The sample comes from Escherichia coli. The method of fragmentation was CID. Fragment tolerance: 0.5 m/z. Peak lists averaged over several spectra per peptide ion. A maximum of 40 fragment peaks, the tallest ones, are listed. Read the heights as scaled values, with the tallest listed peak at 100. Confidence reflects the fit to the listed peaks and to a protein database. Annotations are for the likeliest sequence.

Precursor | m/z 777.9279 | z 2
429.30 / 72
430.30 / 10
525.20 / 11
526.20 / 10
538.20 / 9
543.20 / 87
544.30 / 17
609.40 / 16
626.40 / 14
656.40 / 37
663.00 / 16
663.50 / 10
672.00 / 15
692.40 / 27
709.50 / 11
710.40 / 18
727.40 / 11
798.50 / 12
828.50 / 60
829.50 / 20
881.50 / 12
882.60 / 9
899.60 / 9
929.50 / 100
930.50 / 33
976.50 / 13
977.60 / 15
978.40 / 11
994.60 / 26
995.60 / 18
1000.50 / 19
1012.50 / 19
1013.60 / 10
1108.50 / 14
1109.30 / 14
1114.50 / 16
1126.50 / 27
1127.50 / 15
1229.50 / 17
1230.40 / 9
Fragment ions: 929.50 is y9, 543.20 is y5, 429.30 is y4, 828.50 is y8, 656.40 is y6, 930.50 is y9 13C, 1126.50 is b11, 994.60 is b10-H2O, 829.50 is y8 13C, 1000.50 is y10, 1012.50 is b10, 710.40 is b7-NH3, 995.60 is b10-H2O 13C, 1229.50 is y12, 544.30 is y5 13C, 1114.50 is y11, 609.40 is b6-NH3, 1127.50 is b11 13C, 672.00 is y13 2+, 626.40 is b6, 1108.50 is b11-H2O, 798.50 is b8, 881.50 is b9-H2O, 525.20 is y5-H2O, 727.40 is b7, 1013.60 is b10 13C, 430.30 is y4 13C, 538.20 is b5-NH3, 899.60 is b9, 1230.40 is y12 13C
Top candidate: VLLDNATATINPGQK (secure, 99%)
Calculated monoisotopic mass: 1553.8413 Da
Explained intensity: 85%
Bond coverage: 10 of 14
Protein: Probable ATP-binding protein YheS (yheS, P63389)
Position in protein: 15-29
Species: Escherichia coli